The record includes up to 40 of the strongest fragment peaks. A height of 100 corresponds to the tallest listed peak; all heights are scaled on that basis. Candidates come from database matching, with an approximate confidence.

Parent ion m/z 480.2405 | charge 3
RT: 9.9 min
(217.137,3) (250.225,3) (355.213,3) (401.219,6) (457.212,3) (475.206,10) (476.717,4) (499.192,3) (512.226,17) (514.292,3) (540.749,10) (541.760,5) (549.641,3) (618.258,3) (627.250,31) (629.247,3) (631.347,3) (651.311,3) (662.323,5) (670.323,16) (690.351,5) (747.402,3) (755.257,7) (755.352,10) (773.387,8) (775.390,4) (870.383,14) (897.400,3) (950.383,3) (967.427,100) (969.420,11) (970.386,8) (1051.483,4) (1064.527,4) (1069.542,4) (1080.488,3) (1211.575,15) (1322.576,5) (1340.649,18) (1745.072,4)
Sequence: VKMLPDKDCRYA
Assignment confidence: very high
Intensity explained: 58%; Bond coverage: 7 of 11; Precursor neutral mass: 1437.700 Da; Order not shown by the fragments: M3-L4, C9-A12
Identified fragments:
(217.137,3)(none) (250.225,3)(none) (355.213,3)(none) (401.219,6)(none) (457.212,3)(internal MLPD) (475.206,10)(y(8)-H2O^2) (476.717,4)(none) (499.192,3)(none) (512.226,17)(y(4)) (514.292,3)(none) (540.749,10)(none) (541.760,5)(none) (549.641,3)(none) (618.258,3)(none) (627.250,31)(y(5)) (629.247,3)(none) (631.347,3)(none) (651.311,3)(none) (662.323,5)(none) (670.323,16)(y(11)^2) (690.351,5)(none) (747.402,3)(none) (755.257,7)(none) (755.352,10)(y(6)) (773.387,8)(none) (775.390,4)(none) (870.383,14)(y(7)) (897.400,3)(none) (950.383,3)(none) (967.427,100)(y(8)) (969.420,11)(none) (970.386,8)(none) (1051.483,4)(none) (1064.527,4)(none) (1069.542,4)(none) (1080.488,3)(none) (1211.575,15)(y(10)) (1322.576,5)(none) (1340.649,18)(none) (1745.072,4)(none)

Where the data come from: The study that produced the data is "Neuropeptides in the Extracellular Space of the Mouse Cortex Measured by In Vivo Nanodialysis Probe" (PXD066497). Origin (species): Mus musculus. Protease treatment was omitted before the peptides were measured. The measurements were made on timsTOF Pro.